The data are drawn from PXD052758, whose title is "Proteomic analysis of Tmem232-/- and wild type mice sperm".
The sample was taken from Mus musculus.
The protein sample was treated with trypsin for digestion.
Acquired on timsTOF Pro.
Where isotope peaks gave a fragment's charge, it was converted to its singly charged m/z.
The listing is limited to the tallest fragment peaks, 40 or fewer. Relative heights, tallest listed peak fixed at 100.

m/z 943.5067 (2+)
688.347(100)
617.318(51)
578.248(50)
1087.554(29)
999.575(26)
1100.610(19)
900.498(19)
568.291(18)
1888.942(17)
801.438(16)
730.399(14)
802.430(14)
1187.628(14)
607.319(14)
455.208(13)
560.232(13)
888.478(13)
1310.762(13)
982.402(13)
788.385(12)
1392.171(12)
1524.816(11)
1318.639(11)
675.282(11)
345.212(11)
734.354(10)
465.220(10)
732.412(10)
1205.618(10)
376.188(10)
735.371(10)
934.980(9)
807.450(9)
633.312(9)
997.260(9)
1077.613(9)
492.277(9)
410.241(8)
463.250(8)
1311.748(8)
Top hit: VQLNLMDLASAIPASQSK
Estimated probability: 90%
Could also be: none in contention
Modified residues: none; Chemical formula: C81H140N22O27S; Precursor error: +0.5 ppm; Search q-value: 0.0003; Protein match: Laminin subunit beta-3 (Lamb3, Q61087); Residues: 189-206; Protein's organism: Mus musculus; Precursor neutral mass: 1884.999 Da; Residues whose order the peaks leave open: V1-L5, D7-A9, P13-S15, Q16-K18
Explained peaks: {"617.318": "y6+", "730.399": "y7+", "801.438": "y8+", "888.478": "y9+", "934.980": "p-NH3++", "1187.628": "y12+", "1318.639": "y13+", "1524.816": "b15+"}